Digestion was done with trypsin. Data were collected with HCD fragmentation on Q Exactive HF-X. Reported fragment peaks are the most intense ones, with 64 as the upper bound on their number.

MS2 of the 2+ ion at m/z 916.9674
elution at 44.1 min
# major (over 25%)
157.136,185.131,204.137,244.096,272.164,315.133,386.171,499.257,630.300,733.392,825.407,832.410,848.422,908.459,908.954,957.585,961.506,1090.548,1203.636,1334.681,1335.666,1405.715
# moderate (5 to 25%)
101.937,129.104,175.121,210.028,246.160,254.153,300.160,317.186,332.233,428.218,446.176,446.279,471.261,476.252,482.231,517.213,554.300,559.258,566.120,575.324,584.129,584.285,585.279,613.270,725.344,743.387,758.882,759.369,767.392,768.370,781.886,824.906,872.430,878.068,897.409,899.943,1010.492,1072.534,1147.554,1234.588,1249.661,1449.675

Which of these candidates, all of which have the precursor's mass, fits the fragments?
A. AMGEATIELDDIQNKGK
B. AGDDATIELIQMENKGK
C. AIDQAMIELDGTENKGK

Best fit: C
The b and y ion matches total 3 for A, 5 for B and 20 for C.

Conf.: high, 99%
Peaks accounted for: 129.104 is y1-H2O, 157.136 is a2, 185.131 is b2, 204.137 is y2, 244.096 is internal DQ, 272.164 is a3, 300.160 is b3, 315.133 is internal DQA, 332.233 is y3, 428.218 is b4, 446.176 is internal DQAM, 446.279 is y4, 471.261 is a5, 482.231 is b5-NH3, 499.257 is b5, 575.324 is y5, 613.270 is b6-NH3, 630.300 is b6, 733.392 is y7, 743.387 is b7, 758.882 is y14-NH3²⁺, 767.392 is y14²⁺, 824.906 is y15²⁺, 825.407 is y15²⁺+i, 848.422 is y8, 872.430 is b8, 908.459 is parent-NH3²⁺, 908.954 is parent-NH3²⁺+i, 961.506 is y9, 1072.534 is y10-H2O, 1090.548 is y10, 1203.636 is y11, 1334.681 is y12, 1405.715 is y13
Probably co-isolated: GITINTSHIEYETEAR, 2+, precursor 917.46. Ions: 175.121 is y1, 246.160 is y2, 476.252 is y4, 897.409 is y7, 1010.492 is y8, 1147.554 is y9, 1234.588 is y10, 1449.675 is y12